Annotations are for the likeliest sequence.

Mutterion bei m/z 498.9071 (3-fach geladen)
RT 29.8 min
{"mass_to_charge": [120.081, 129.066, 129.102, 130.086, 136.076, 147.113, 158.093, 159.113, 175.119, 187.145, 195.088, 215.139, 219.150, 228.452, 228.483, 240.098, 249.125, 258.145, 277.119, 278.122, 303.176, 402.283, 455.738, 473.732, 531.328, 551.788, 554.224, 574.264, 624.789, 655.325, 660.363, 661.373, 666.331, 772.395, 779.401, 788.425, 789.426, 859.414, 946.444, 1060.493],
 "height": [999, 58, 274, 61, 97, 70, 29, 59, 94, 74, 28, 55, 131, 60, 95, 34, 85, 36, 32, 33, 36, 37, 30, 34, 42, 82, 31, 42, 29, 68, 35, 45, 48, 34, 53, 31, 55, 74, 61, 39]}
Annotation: 175.119 [y1] | 303.176 [y2] | 655.325 [y5] | 859.414 [y7] | 946.444 [y8] | 473.732 [y8 2+] | 1060.493 [y9] | 574.264 [y10 2+] | 624.789 [y11 2+] | 158.093 [y1-NH3] | 219.150 [a2] | 249.125 [int FT] | 120.081 [immonium F]
Peptide matches:
* VFTSNSGFNTHQR (99%)
Mods: none | Mass error: -1.1 ppm | Share of listed intensity explained: 52% | Bond coverage: 8 of 12 | Organism: Homo sapiens | Measured neutral mass: 1493.699 Da | Stretches of unproven order: V1-F2, G7-F8, N9-H11

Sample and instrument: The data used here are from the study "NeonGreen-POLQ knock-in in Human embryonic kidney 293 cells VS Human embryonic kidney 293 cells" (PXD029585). The sample was sourced from Homo sapiens. Experimental condition: strain: HEK-293T; material: nuclear extract; extract: mNeonGreen-Trap immunoprecipitation. Digestion of the proteins employed trypsin. The spectra come from Orbitrap Exploris 480, and fragmentation was by HCD.